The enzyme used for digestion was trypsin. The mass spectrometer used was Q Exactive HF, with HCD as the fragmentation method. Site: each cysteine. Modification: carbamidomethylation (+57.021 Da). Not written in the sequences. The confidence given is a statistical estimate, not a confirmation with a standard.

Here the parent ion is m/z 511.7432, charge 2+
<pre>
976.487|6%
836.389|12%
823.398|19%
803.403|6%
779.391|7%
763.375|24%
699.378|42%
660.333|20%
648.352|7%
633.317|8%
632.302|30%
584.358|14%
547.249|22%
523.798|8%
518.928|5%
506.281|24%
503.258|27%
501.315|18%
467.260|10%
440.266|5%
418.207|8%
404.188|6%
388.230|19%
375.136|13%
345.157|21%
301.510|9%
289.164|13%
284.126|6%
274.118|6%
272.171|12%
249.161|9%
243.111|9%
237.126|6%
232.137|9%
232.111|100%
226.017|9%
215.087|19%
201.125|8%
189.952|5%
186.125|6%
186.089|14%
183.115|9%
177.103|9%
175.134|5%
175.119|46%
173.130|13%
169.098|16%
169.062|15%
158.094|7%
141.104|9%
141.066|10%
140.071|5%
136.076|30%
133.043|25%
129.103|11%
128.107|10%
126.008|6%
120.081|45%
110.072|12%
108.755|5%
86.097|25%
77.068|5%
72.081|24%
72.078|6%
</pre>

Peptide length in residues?
The peptide has 8 residues.

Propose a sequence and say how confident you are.
CVDM[+15.9949]IVNR
Probability correct: 0.99

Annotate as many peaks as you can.
72.081 immonium V; 86.097 immonium L/I; 133.043 a1; 158.094 y1-NH3; 175.119 y1; 232.111 a2; 289.164 y2; 375.136 b3; 388.230 y3; 501.315 y4; 648.352 y5; 699.378 y6-CH4SO; 763.375 y6
Likely interfering peptide: VTYIEGEGR, charge 2, m/z 512.26; its peaks: 201.125 b2; 418.207 y4; 547.249 y5; 660.333 y6; 823.398 y7